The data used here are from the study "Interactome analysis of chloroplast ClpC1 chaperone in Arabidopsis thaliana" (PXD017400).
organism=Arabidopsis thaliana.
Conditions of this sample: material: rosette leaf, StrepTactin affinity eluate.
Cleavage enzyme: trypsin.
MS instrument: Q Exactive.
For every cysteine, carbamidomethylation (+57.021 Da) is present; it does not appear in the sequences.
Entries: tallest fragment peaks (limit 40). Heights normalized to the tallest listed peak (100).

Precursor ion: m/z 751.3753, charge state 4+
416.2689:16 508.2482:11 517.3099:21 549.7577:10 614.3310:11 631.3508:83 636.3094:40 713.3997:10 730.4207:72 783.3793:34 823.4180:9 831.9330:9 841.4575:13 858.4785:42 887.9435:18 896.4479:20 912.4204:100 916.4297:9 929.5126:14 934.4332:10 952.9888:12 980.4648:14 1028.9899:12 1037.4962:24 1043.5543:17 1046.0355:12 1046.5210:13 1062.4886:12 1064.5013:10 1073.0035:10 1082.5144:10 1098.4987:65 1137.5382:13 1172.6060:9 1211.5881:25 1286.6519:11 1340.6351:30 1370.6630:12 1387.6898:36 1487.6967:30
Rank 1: HAIGEQFEWIEFKTNENAQVNTLAGR (confident)
PTMs: none
Formula: C133H200N38O42
Monoisotopic mass: 3001.4682 Da
Precursor error: +1.3 ppm
Intensity explained: 90%
Backbone bonds with an ion: 17 of 25
Organism: Arabidopsis thaliana
Matched peaks: b5 at 508.2482, y5 at 517.3099, b9++ at 549.7577, y6-NH3 at 614.3310, y6 at 631.3508, b6 at 636.3094, y7-NH3 at 713.3997, y7 at 730.4207, b7 at 783.3793, y15-NH3++ at 823.4180, y15++ at 831.9330, y8-NH3 at 841.4575, y8 at 858.4785, y16-NH3++ at 887.9435, y16++ at 896.4479, b8 at 912.4204, y9 at 929.5126, y17++ at 952.9888, b16++ at 980.4648, b17++ at 1037.4962, y10 at 1043.5543, y18++ at 1046.0355, b18-NH3++ at 1064.5013, b18++ at 1073.0035, b9 at 1098.4987, y11 at 1172.6060, b10 at 1211.5881, y12 at 1286.6519, b11 at 1340.6351, y13-NH3 at 1370.6630, y13 at 1387.6898, b12 at 1487.6967